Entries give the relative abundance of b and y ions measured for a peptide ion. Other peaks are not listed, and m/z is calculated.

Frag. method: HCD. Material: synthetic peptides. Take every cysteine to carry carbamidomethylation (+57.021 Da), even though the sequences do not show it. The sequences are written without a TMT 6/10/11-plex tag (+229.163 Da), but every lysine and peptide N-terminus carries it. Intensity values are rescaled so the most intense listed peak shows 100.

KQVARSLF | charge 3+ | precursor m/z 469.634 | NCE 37
166.086,80% <y1>
279.170,12% <y2>
294.218,30% <b1^2>
358.247,65% <b2^2>
407.781,100% <b3^2>
443.300,80% <b4^2>
521.350,10% <b5^2>
522.303,8% <y4>
587.428,5% <b1>
593.341,35% <y5>
692.409,32% <y6>
820.468,58% <y7>

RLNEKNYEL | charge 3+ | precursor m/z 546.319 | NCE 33
132.102,87% <y1>
193.639,50% <b1^2>
250.181,12% <b2^2>
261.145,25% <y2>
307.203,50% <b3^2>
371.724,75% <b4^2>
386.271,12% <b1>
448.258,25% <y5^2>
550.353,62% <b5^2>
607.375,87% <b6^2>
688.906,62% <b7^2>
753.427,100% <b8^2>
895.509,37% <y5>

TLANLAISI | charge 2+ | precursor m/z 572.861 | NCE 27
132.102,6% <y1>
219.134,49% <y2>
332.218,8% <y3>
403.255,1% <y4>
515.339,2% <b3>
629.382,29% <b4>
630.382,6% <y6>
742.466,22% <b5>
813.503,100% <b6>
814.503,31% <y8>
926.587,39% <b7>
1013.619,1% <b8>